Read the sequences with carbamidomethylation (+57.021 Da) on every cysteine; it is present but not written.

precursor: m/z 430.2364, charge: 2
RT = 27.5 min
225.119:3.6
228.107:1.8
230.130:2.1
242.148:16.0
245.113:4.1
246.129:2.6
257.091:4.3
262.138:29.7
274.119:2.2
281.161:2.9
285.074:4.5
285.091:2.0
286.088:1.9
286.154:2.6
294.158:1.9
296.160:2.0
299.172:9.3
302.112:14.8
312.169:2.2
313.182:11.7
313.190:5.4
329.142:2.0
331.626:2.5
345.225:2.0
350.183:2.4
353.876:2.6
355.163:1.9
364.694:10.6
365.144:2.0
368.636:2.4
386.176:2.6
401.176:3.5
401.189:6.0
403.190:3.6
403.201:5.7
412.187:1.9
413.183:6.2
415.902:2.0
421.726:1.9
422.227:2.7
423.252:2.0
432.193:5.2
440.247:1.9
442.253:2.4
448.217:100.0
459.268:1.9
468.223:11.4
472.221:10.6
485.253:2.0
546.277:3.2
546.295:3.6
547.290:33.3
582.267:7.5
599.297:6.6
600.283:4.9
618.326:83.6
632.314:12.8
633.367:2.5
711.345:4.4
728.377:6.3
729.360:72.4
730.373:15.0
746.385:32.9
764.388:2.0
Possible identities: {"LQAVWDK": "confident"}
Calculated monoisotopic mass: 858.4600 Da
Precursor error: -2.0 ppm
Backbone bonds with an ion: 5 of 6
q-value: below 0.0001
Protein's organism: Caulobacter vibrioides
Neutral mass: 858.458 Da
Residues whose order the peaks leave open: D6-K7
Ion assignments: 262.138 -> y2, 448.217 -> y3, 547.290 -> y4, 618.326 -> y5, 746.385 -> y6, 242.148 -> b2, 313.190 -> b3, 245.113 -> y2-17, 728.377 -> y6-18, 729.360 -> y6-17, 364.694 -> y6-18^2, 296.160 -> b3-17, 421.726 -> precursor-17^2, 274.119 -> internal-WD-28, 286.154 -> internal-VW, 299.172 -> internal-QAV, 302.112 -> internal-WD, 472.221 -> internal-AVWD, 485.253 -> internal-QAVW

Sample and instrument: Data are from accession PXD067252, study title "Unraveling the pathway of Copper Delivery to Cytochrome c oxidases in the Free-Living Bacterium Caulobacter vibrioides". The sample was prepared from Caulobacter vibrioides NA1000. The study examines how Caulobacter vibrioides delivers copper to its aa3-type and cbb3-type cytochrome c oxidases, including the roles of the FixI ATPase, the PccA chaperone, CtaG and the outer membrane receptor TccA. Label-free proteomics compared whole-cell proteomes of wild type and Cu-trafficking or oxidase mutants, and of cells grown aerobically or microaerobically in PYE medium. Conditions of this sample: strain: NA1000; material: whole cells. Proteins were proteolysed with trypsin. Analysis was carried out on timsTOF Pro.